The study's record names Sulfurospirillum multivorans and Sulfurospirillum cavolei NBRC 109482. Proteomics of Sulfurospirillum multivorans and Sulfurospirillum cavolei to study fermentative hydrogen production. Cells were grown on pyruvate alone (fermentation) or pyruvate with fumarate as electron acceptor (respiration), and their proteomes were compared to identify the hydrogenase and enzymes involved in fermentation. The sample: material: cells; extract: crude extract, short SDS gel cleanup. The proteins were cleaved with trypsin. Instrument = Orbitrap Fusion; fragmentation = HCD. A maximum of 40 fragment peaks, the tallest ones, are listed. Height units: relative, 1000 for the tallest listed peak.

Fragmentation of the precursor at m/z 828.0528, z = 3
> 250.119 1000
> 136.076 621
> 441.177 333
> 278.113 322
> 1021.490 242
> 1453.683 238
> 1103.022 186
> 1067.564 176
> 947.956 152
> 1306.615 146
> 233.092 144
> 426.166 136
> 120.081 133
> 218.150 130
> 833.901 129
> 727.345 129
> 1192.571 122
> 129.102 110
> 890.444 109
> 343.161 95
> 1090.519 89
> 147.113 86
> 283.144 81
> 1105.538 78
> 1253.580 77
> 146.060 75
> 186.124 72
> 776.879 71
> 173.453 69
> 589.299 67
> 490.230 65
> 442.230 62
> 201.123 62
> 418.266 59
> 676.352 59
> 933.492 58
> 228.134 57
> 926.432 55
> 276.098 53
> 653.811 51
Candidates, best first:
* NYYFDLNVFNSGDEKEESIAK, 0.99
Modified residues: none
Elemental formula: C111H160N26O39
Calculated monoisotopic mass: 2481.1336 Da
Share of listed intensity explained: 84%
Bonds covered: 15 of 20
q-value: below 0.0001
Measured neutral mass: 2481.137 Da
Marked peaks:
120.081 Imm-F
129.102 y1-H2O
136.076 Imm-Y
147.113 y1
201.123 y2-NH3
218.150 y2
228.134 int. LN
250.119 a2
278.113 b2
343.161 int. DLN
418.266 y4
426.166 int. YFD
441.177 b3
442.230 int. DLNV
490.230 int. FDLN
653.811 y12(2+)
676.352 y6
727.345 y13(2+)
776.879 y14(2+)
833.901 y15(2+)
890.444 y16(2+)
933.492 y8
947.956 y17(2+)
1021.490 y18(2+)
1103.022 y19(2+)
1105.538 y10
1192.571 y11
1306.615 y12
1453.683 y13